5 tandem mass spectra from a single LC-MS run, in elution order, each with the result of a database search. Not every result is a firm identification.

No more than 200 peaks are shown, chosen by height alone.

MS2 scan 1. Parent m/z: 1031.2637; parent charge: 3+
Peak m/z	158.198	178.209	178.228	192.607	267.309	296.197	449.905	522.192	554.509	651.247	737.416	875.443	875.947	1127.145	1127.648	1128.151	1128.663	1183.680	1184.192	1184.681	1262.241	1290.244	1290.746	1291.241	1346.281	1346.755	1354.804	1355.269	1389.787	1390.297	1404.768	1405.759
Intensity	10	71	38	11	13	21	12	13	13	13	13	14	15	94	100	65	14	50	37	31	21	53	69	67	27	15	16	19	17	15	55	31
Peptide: VTIAQGGVLPNIQAVLLPKK[GG]TESHHKAK
Match probability: 20%
Other possibilities: VTIAQGGVLPNIQAVLLPKKTESHHK[GG]AK, probability 20%; VTIAQGGVLPNIQAVLLPK[GG]KTESHHKAK, probability 15%
Precursor neutral mass: 3090.769 Da
Peak labels under the best match: 1404.768 is y11, 1127.145 is y19^2, 1183.680 is y20^2, 1290.244 is y23^2, 1389.787 is y25^2, 296.197 is b3-H2O, 1127.648 is y19^2 13C, 1128.151 is y19^2 13C2, 1128.663 is y19^2 13C3, 1290.746 is y23^2 13C, 1291.241 is y23^2 13C2, 1390.297 is y25^2 13C

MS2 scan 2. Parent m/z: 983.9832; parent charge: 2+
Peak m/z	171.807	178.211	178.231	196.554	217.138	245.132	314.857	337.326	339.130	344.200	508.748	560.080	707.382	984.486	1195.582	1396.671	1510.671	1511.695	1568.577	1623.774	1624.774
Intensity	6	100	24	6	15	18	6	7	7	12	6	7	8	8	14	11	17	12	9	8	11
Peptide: MLVLDEADEMLNK[GG]GFK
Match probability: 85%
Chemical formula: C85H139N21O28S2; Calculated mass: 1965.9540 Da; Precursor neutral mass: 1965.952 Da
Peak labels: 707.382 is y5, 1195.582 is y9, 1510.671 is y12, 1623.774 is y13, 245.132 is b2, 344.200 is b3, 217.138 is a2, 1624.774 is y13 13C

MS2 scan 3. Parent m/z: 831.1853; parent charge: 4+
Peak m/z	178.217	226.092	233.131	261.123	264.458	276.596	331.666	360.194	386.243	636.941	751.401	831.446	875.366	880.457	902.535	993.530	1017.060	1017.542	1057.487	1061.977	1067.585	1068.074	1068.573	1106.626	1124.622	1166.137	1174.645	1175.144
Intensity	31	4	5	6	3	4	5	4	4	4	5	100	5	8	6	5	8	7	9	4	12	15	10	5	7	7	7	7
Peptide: M[Oxidation]LVDDIGDVTITNDGATILK[GG]LLEVEHPAAK
Match probability: 90%
Chemical formula: C144H241N37O50S; Calculated mass: 3320.7174 Da; Precursor neutral mass: 3320.712 Da
Peak labels: 386.243 is y4, 751.401 is y7, 880.457 is y8, 993.530 is y9, 1106.626 is y10, 902.535 is y16^2, 1017.060 is y18^2, 1067.585 is y19^2, 1174.645 is y21^2, 261.123 is b2, 360.194 is b3, 875.366 is b8, 1166.137 is y21-NH3^2, 1057.487 is b10-H2O, 233.131 is a2, 1175.144 is y21^2 13C

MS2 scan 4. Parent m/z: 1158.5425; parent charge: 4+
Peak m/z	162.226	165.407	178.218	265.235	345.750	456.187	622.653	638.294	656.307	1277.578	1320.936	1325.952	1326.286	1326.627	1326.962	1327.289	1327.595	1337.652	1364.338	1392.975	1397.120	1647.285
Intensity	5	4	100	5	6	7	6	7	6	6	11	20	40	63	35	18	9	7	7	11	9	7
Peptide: GPDWSIPILDFVEQKC[Carbamidomethyl]EVFDDEEESK[GG]LTYTEIHQEYK
Match probability: 30%
Other possibilities: GPDWSIPILDFVEQK[GG]C[Carbamidomethyl]EVFDDEEESKLTYTEIHQEYK, probability 30%
Precursor neutral mass: 4630.141 Da
Peak labels under the best match: 1325.952 is y31^3, 456.187 is b4, 656.307 is b6, 638.294 is b6-H2O, 1326.286 is y31^3 13C, 1326.627 is y31^3 13C2, 1326.962 is y31^3 13C3

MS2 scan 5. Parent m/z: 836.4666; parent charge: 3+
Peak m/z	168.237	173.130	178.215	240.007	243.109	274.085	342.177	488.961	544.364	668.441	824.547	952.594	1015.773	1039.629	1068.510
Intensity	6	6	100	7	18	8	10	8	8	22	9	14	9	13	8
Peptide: NQVEDLLATLEK[GG]SGAGVPAVILR
Match probability: 90%
Chemical formula: C109H187N31O36; Calculated mass: 2506.3755 Da; Precursor neutral mass: 2506.378 Da
Peak labels: 668.441 is y6, 952.594 is y10, 1039.629 is y11, 243.109 is b2, 342.177 is b3

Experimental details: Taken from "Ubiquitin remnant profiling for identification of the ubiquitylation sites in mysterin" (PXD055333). Species of origin: Homo sapiens. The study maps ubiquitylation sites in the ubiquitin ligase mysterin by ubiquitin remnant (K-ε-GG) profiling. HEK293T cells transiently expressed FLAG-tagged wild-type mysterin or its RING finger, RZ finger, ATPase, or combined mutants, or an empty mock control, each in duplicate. The sample: strain: HEK293T; material: cells; genotype: mysterin wild type overexpression; extract: K-ε-GG ubiquitin remnant peptide enrichment. The protein sample was treated with trypsin for digestion. Instrument: Orbitrap Fusion Lumos (fragmentation by HCD).